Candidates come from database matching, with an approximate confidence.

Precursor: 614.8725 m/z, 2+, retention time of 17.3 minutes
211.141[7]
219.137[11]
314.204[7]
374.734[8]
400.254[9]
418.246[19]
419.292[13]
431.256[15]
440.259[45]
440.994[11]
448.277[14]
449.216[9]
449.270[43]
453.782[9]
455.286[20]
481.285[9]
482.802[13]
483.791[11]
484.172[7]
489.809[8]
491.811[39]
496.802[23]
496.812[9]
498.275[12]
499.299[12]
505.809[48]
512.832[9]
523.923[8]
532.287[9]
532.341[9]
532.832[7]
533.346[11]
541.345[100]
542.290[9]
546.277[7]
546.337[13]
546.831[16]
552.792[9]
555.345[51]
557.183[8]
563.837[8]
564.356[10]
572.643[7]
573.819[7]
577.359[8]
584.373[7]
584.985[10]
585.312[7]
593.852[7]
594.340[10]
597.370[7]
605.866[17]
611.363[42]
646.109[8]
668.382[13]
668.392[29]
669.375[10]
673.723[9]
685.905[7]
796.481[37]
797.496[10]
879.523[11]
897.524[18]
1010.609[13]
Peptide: NIRNIGKTLVT [high]
Mods: none
Monoisotopic mass: 1227.7299 Da
Cleavages seen: 7 of 10
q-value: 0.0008
Protein's organism: Mus musculus
Neutral mass: 1227.730 Da
Peak labels: [(219.137, "y2"), (314.204, "y3-H2O"), (400.254, "int IGKT"), (440.259, "b8-H2O²⁺"), (449.270, "b8²⁺"), (496.802, "b9-H2O²⁺"), (498.275, "b4"), (505.809, "b9²⁺"), (546.337, "b10-H2O²⁺"), (546.831, "b10-NH3²⁺"), (555.345, "b10²⁺"), (594.340, "b5-NH3"), (605.866, "prec-H2O²⁺"), (611.363, "b5"), (668.382, "b6"), (796.481, "b7"), (879.523, "b8-H2O"), (897.524, "b8"), (1010.609, "b9")]

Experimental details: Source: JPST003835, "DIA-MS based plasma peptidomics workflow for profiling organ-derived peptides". Material from Mus musculus was analysed. Proteolytic digestion was not part of the sample preparation. What were the spectra measured on? timsTOF HT.